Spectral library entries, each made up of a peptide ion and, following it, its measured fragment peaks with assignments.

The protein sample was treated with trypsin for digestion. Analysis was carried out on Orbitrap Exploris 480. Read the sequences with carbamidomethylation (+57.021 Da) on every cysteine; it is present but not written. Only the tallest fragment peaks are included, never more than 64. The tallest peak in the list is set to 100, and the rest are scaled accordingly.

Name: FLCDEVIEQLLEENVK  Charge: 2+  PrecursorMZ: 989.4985
1) 120.081;25.5 immonium F
2) 129.102;5.1 y1-H2O
3) 130.086;3.1 y1-NH3
4) 133.043;22.7 immonium C(cam)
5) 136.076;5.1
6) 147.113;7.8 y1
7) 233.165;35.5 a2
8) 243.134;4.5 internal IE
9) 246.181;3.3 y2
10) 261.160;16.7 b2
11) 274.121;6.0 internal LC
12) 276.065;22.2 internal CD
13) 325.188;3.0
14) 344.145;4.8 internal DEV
15) 360.225;14.2 y3
16) 371.193;7.5 internal IEQ
17) 389.150;5.7 internal LCD
18) 405.107;44.2 internal CDE
19) 421.191;13.9 b3
20) 457.229;6.0 internal DEVI
21) 471.256;7.6 y4-H2O
22) 476.181;4.9
23) 484.277;8.0 internal IEQL
24) 486.166;5.1
25) 489.267;20.7 y4
26) 504.176;24.9 internal CDEV
27) 518.196;8.4 internal LCDE
28) 536.215;11.7 b4
29) 552.176;4.1
30) 589.266;5.6
31) 600.300;4.8 y5-H2O
32) 613.316;3.8
33) 617.262;8.5
34) 618.310;35.5 y5
35) 619.253;3.3
36) 637.264;5.9 a5
37) 647.245;3.5 b5-H2O
38) 665.261;14.9 b5
39) 719.306;6.1
40) 731.393;37.3 y6
41) 736.333;5.3 a6
42) 746.313;5.3 b6-H2O
43) 764.327;12.6 b6
44) 844.478;26.5 y7
45) 877.416;3.8 b7
46) 954.526;4.0 y8-H2O
47) 955.505;16.7 y8-NH3
48) 972.539;30.5 y8
49) 987.448;4.0
50) 1066.542;3.5
51) 1068.562;5.3
52) 1083.569;6.6 y9-H2O
53) 1084.558;6.3 y9-NH3
54) 1101.579;82.4 y9
55) 1193.673;3.1
56) 1197.628;3.8 y10-NH3
57) 1214.663;100.0 y10
58) 1296.707;3.6 y11-NH3
59) 1298.727;3.5
60) 1313.733;38.9 y11
61) 1424.762;6.6 y12-H2O
62) 1442.769;15.8 y12
63) 1557.800;18.2 y13
64) 1717.839;15.6 y14
P(correct): 99%

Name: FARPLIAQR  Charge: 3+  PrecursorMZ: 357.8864
1) 110.071;4.4
2) 118.086;6.1
3) 120.081;66.6 immonium F
4) 124.039;12.6
5) 127.086;6.2
6) 129.066;7.9
7) 129.102;62.4
8) 130.086;10.7
9) 136.076;26.7
10) 143.118;13.3
11) 147.113;20.2
12) 157.133;13.3
13) 173.129;4.6
14) 175.119;31.6 y1
15) 183.149;7.5
16) 185.128;6.7
17) 191.085;10.1
18) 194.570;4.4
19) 197.129;4.9
20) 199.107;6.5
21) 201.124;5.2
22) 211.119;7.9
23) 211.144;4.9
24) 217.137;5.1
25) 218.150;7.9
26) 226.155;31.8
27) 228.146;4.9
28) 242.150;7.8
29) 244.166;13.0
30) 249.674;6.3
31) 286.153;4.7 y2-NH3
32) 288.203;19.7
33) 302.085;5.8
34) 303.177;8.0 y2
35) 319.111;18.6
36) 326.710;11.5
37) 329.181;9.7
38) 374.214;53.2 y3
39) 378.181;8.9
40) 387.271;29.7
41) 410.152;10.4
42) 426.189;5.9
43) 446.262;6.1
44) 472.286;4.4
45) 487.298;17.0 y4
46) 490.298;8.4
47) 498.339;25.8
48) 500.356;10.7
49) 550.297;9.6
50) 557.355;56.8 a5
51) 579.361;14.9
52) 585.350;40.8 b5
53) 587.388;4.8
54) 596.253;5.0
55) 619.340;11.1
56) 653.274;5.2
57) 697.435;31.2 y6
58) 723.318;9.4
59) 734.294;6.5
60) 754.320;7.5
61) 770.417;5.8
62) 851.374;40.5
63) 853.535;17.8 y7
64) 924.573;100.0 y8
P(correct): 99%